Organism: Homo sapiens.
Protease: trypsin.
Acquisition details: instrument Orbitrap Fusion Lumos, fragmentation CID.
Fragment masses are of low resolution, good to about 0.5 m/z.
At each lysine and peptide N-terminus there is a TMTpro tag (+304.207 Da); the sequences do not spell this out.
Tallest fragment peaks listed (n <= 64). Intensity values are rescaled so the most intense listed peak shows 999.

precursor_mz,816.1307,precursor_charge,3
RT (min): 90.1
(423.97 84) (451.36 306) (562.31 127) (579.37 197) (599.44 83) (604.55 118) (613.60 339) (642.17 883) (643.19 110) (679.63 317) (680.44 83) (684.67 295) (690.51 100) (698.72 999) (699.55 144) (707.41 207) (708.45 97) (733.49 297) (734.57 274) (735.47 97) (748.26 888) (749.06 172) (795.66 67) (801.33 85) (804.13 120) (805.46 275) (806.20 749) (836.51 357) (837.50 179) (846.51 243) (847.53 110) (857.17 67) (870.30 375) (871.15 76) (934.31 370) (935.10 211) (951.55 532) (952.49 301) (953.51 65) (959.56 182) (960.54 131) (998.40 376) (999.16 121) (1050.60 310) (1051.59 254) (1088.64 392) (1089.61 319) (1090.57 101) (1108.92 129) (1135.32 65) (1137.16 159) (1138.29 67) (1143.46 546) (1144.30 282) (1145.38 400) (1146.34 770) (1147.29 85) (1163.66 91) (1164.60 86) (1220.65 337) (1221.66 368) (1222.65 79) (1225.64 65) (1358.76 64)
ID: SLVEIIEHGLVDEQQK with an M+1 precursor
Confidence: 75%
Not ruled out: SLVEIIEHGLVDEQ[Deamidated]QK (confidence 5%)
Deamidation and a 13C precursor both add about 1 Da.
Peak identities (first sequence):
b5++ 423.97
y1 451.36
y2-NH3 562.31
y2 579.37
b8-H2O++ or b3 604.55
b8++ 613.60
b9++ 642.17
y9++ 679.63
b10++ 698.72
y3 707.41
y3 isotope 708.45
b4 733.49
b11++ 748.26
b12++ 805.46
y4 836.51
y4 isotope 837.50
b5 846.51
b5 isotope 847.53
y12++ 857.17
b13++ 870.30
b14++ 934.31
y5 951.55
y5 isotope 952.49
b6 959.56
b6 isotope 960.54
b15++ 998.40
y6 1050.60
y6 isotope 1051.59
b7 1088.64
b7 isotope 1089.61
y7 1163.66
y8 1220.65
b8 1225.64